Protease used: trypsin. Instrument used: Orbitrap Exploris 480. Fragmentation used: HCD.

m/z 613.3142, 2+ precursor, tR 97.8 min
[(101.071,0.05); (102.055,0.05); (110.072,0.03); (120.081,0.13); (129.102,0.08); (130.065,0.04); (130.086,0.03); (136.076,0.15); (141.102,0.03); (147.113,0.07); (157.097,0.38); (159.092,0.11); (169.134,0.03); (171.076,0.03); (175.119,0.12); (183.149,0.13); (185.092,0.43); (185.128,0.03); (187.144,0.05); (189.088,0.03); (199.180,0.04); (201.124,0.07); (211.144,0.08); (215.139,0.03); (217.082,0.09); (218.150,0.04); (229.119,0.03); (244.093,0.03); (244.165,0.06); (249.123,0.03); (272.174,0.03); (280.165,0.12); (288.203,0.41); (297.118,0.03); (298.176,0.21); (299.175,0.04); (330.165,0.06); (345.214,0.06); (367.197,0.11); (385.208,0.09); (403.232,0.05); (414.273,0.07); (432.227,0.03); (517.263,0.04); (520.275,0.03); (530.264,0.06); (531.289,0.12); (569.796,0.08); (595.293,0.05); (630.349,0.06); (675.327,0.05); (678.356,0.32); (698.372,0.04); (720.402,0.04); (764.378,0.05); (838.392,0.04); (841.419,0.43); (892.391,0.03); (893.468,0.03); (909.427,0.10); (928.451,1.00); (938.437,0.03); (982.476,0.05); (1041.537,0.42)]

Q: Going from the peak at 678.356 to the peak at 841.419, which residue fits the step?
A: With a residue mass of 163.063, tyrosine (Y) matches the gap of 163.063.

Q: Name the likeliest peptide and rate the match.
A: {"SPLSYFQDLR": "99%"}

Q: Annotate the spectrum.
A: 928.451 (y7); 185.092 (b2); 841.419 (y6); 1041.537 (y8); 288.203 (y2); 157.097 (a2); 678.356 (y5); 298.176 (b3); 136.076 (immonium Y); 183.149 (internal PL-CO); 120.081 (immonium F); 531.289 (y4); 175.119 (y1); 280.165 (b3-H2O); 367.197 (b4-H2O); 385.208 (b4); 211.144 (internal PL); 569.796 (y9^2); 201.124 (internal LS); 530.264 (b5-H2O); 403.232 (y3); 101.071 (immonium Q); 229.119 (internal DL); 244.093 (internal QD)
Likely co-fragmented peptide: NSTEAINTVAYGWGMPK, 3+, precursor 613.63. Ions: 147.113 (y1); 244.165 (y2); 432.227 (y4); 675.327 (y6); 838.392 (y7); 909.427 (y8)